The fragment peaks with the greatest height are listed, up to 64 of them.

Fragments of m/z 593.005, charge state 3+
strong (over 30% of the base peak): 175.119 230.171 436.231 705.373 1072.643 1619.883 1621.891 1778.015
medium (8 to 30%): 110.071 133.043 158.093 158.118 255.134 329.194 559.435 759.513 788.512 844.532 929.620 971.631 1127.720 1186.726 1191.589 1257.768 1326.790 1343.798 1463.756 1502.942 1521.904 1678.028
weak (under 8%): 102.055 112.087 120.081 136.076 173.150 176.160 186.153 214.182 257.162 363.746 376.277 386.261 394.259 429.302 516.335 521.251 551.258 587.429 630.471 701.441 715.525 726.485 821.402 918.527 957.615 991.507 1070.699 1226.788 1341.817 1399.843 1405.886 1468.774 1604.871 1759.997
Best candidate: [TMT6plex]-K[TMT6plex]AEGLDLASC[Carbamidomethyl]VR
Confidence: secure, 99%
Modified residues: a TMT 6/10/11-plex tag on the N-terminus, a TMT 6/10/11-plex tag on K1 and carbamidomethylation on C10
Formula: C70[13C]8H135N19[15N]2O23S
Calculated mass: 1775.9969 Da
Intensity explained: 39%
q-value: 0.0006
Protein's organism: Homo sapiens
Assigned peaks:
102.055 → immonium E
112.087 → immonium R-NH3
133.043 → immonium C(cam)
158.093 → y1-NH3
175.119 → y1
230.171 → intact tag
257.162 → y2-NH3
394.259 → b3++
521.251 → y4
559.435 → a1
587.429 → b1
630.471 → a2
705.373 → y6
759.513 → a3
844.532 → b4
929.620 → a5
957.615 → b5
1072.643 → b6
1343.798 → b9

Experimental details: Material from Homo sapiens was analysed. Experimental condition: strain: iPSC line with NKX2-1 GFP and SFTPC tdTomato reporters; material: iPSC-derived alveolar epithelial type 2 cells; genotype: doxycycline-inducible KRAS G12D in AAVS1; extract: whole proteome; tmt mix: doxycycline vs vehicle. Proteolysis: trypsin. Mass spectrometer: Q Exactive HF-X. Processing: isotope clusters collapsed and converted to charge 1; other peaks left as measured.